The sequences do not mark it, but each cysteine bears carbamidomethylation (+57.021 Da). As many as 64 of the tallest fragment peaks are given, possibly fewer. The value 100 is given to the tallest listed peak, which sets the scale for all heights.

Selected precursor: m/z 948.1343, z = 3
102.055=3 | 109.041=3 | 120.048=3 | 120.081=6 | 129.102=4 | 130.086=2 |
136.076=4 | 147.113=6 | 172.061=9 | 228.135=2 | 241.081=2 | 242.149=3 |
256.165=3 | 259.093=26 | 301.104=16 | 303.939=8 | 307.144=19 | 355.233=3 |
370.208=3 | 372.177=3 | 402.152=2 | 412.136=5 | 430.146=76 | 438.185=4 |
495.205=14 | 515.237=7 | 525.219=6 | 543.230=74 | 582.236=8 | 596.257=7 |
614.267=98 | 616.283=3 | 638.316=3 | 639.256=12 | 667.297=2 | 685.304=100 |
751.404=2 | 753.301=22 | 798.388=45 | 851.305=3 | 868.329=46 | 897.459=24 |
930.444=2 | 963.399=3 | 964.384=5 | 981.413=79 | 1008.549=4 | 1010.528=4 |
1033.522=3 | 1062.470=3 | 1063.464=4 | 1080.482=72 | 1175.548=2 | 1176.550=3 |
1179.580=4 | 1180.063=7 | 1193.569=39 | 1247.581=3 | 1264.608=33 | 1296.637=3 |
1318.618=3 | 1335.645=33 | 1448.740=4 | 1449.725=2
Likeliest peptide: LGEKLTEDDETFLSANASAVLSQFEK
Certainty: 0.60
Lower-ranked matches: another sequence or form (prob. 0.40)
What each peak is: y1 = 147.113, y5 = 638.316, y6 = 751.404, y9 = 1008.549, b11^2 = 616.283, y1-18 = 129.102, y1-17 = 130.086, immonium E = 102.055, immonium F = 120.081

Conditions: Sample from Mus musculus. Recorded for this sample: genotype: wild type; health: healthy. Protease used: trypsin. Mass spectrometer Q Exactive HF-X, fragmentation HCD.